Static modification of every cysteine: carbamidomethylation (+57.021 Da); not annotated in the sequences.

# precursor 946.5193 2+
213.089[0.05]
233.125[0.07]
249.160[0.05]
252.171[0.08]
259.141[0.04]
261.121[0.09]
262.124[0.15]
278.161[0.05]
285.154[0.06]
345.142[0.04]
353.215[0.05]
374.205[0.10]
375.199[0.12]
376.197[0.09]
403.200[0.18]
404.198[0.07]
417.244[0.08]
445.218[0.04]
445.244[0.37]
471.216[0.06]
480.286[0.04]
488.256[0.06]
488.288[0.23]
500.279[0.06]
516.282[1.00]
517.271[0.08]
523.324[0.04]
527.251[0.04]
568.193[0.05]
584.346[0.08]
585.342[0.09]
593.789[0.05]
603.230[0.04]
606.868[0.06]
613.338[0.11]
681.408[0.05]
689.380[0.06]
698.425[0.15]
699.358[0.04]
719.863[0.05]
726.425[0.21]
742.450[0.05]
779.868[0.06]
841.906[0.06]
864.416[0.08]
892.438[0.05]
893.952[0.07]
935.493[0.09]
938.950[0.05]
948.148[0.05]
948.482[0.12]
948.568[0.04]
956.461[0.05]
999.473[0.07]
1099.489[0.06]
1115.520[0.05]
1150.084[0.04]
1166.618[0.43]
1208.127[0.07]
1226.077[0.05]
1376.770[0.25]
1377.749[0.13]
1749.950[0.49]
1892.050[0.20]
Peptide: AAPYLPIPAEENPALGLR
Reliability: 90%
Modified residues: none
Molecular formula: C87H138N22O25
Monoisotopic mass: 1891.0203 Da
Precursor mass error: +2.0 ppm
Explained intensity: 54%
Bond coverage: 5 of 17
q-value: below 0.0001
Order taken from the database: P3-Y4, P8-R18
Identified fragments: 516.28 b5 | 1749.95 y16 | 1166.62 y11 | 445.24 internal APYL | 1376.77 y13 | 488.29 a5 | 726.43 b7 | 1892.05 precursor | 403.20 b4 | 698.43 a7 | 613.34 b6 | 585.34 a6 | 584.35 internal PYLPI

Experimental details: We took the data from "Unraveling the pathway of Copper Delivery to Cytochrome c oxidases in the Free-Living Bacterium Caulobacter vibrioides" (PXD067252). This one is from Caulobacter vibrioides NA1000. Sample conditions: strain: NA1000; material: whole cells. Digestion protease: trypsin. Instrument for these spectra: timsTOF Pro.